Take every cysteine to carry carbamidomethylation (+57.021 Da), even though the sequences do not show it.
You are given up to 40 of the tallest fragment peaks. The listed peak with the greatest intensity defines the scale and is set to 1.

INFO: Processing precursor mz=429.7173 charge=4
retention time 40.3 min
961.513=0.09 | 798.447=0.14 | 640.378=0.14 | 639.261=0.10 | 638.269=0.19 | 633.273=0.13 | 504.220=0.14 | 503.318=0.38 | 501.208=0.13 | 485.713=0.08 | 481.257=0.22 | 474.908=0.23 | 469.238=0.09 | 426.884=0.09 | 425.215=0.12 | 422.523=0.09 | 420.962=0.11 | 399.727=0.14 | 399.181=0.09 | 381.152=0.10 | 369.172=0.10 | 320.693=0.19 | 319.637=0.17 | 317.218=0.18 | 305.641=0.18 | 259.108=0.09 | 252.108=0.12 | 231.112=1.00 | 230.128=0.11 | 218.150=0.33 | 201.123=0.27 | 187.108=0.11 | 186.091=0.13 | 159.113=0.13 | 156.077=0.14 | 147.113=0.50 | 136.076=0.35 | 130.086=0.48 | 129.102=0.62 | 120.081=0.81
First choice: QFENHVYSAHSVVAK
Reliability: very strong
Modifications: none
Theoretical neutral mass: 1714.8427 Da
Mass error: -1.5 ppm
Bonds covered: 7 of 14
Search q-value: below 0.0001
Observed mass: 1714.840 Da
Stretches of unproven order: Q1-V6, S8-A9, S11-V12
Assigned peaks: 120.081 = immonium F, 129.102 = y1-H2O, 147.113 = y1, 130.086 = y1-NH3, 503.318 = y5, 136.076 = immonium Y, 218.150 = y2, 201.123 = y2-NH3, 481.257 = y9 2+, 320.693 = y6 2+, 638.269 = b5-H2O, 317.218 = y3, 319.637 = b5-H2O 2+, 399.727 = y8 2+, 798.447 = y8, 640.378 = y6, 501.208 = b4-H2O, 159.113 = y3 2+, 425.215 = precursor-H2O 4+, 252.108 = internal NH, 187.108 = internal SV, 369.172 = b6-H2O 2+, 381.152 = internal ENH, 961.513 = y9, 259.108 = b2-NH3

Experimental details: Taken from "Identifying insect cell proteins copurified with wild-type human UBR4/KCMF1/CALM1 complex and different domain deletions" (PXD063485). The origin of the sample is Trichoplusia ni. Sample conditions: strain: High Five cells; material: purified recombinant human UBR4/KCMF1/CALM1 complex with copurified insect proteins; extract: HisTrap affinity and size-exclusion purification. Proteins were subjected to digestion with trypsin. Precursors were fragmented using HCD; instrument: Orbitrap Exploris 480.